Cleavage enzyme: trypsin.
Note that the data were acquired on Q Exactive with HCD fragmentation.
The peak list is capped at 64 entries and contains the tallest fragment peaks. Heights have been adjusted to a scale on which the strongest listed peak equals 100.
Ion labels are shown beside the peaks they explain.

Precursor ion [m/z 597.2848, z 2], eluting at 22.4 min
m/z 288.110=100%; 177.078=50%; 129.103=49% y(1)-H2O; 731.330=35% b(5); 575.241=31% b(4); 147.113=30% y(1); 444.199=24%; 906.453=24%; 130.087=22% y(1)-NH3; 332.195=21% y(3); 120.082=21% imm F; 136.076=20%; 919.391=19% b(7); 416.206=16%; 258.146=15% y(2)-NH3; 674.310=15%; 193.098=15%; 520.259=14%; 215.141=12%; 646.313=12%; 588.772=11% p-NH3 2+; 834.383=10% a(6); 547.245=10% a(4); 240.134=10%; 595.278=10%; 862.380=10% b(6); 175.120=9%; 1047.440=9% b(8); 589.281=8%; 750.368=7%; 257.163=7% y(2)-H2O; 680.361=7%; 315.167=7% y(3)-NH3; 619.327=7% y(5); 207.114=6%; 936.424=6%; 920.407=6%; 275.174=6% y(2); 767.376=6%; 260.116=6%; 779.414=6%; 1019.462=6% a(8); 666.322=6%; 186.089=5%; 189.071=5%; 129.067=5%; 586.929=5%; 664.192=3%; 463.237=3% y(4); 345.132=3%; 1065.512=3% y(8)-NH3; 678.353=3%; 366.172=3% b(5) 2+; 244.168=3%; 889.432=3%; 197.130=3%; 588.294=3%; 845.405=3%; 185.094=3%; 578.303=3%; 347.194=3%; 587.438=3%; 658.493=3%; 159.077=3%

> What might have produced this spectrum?
(-17.03)-QFC(+57.02)RRMGQK (highly likely, 90%)

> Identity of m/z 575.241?
That's b(4) at m/z 575.241, in other words the first 4 residues (QFCR), charge 1+.

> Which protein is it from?
DNA-3-methyladenine glycosylase (MPG, P29372), residues 13 to 21.

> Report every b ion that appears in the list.
b4, b5, b6, b7 and b8.

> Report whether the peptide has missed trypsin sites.
Count: 2. Location: after R4 and R5.